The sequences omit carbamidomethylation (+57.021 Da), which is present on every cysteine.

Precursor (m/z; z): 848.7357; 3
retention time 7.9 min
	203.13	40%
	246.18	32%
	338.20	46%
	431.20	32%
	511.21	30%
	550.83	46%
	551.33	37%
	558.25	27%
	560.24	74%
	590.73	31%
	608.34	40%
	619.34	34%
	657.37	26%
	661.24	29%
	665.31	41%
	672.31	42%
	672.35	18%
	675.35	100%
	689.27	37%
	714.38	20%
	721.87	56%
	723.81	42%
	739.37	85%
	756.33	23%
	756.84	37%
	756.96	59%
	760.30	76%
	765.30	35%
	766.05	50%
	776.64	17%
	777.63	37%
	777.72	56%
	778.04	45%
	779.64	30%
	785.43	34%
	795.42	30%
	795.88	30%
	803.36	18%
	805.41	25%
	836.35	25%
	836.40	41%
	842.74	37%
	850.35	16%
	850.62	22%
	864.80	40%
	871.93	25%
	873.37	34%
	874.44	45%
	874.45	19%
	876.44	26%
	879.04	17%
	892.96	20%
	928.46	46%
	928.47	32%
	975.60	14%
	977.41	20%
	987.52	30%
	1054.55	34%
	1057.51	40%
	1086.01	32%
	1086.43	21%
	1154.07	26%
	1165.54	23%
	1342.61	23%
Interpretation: VDDTEEASQKPEDILAQGKDEAR
Assignment confidence: very likely, 90%
Modified residues: none | Error: -5.3 ppm | Intensity explained: 23% | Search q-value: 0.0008 | Protein: Cilia- and flagella-associated protein 251 (Cfap251, E9Q743) | Order taken from the database: V1-D2, D3-T4, S8-Q9, K10-E12, D13-I14, A16-Q17, G18-R23
Annotation:
	203.13	40% n/a
	246.18	32% n/a
	338.20	46% n/a
	431.20	32% n/a
	511.21	30% n/a
	550.83	46% n/a
	551.33	37% n/a
	558.25	27% n/a
	560.24	74% n/a
	590.73	31% n/a
	608.34	40% n/a
	619.34	34% n/a
	657.37	26% n/a
	661.24	29% n/a
	665.31	41% b12^2
	672.31	42% n/a
	672.35	18% n/a
	675.35	100% y6
	689.27	37% b6
	714.38	20% n/a
	721.87	56% n/a
	723.81	42% n/a
	739.37	85% n/a
	756.33	23% n/a
	756.84	37% n/a
	756.96	59% n/a
	760.30	76% b7
	765.30	35% n/a
	766.05	50% n/a
	776.64	17% n/a
	777.63	37% n/a
	777.72	56% n/a
	778.04	45% n/a
	779.64	30% n/a
	785.43	34% y14^2
	795.42	30% n/a
	795.88	30% n/a
	803.36	18% n/a
	805.41	25% n/a
	836.35	25% n/a
	836.40	41% n/a
	842.74	37% precursor-H2O^3
	850.35	16% n/a
	850.62	22% n/a
	864.80	40% n/a
	871.93	25% n/a
	873.37	34% n/a
	874.44	45% y8
	874.45	19% n/a
	876.44	26% n/a
	879.04	17% n/a
	892.96	20% y16^2
	928.46	46% n/a
	928.47	32% y17^2
	975.60	14% n/a
	977.41	20% n/a
	987.52	30% y9
	1054.55	34% n/a
	1057.51	40% y19^2
	1086.01	32% n/a
	1086.43	21% n/a
	1154.07	26% n/a
	1165.54	23% y21^2
	1342.61	23% n/a

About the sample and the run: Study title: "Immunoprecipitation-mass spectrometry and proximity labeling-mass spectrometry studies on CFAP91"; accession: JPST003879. Species sampled: Mus musculus. Recorded for this sample: method: nanoLC-MS/MS, timsTOF Pro. For digestion, trypsin was used.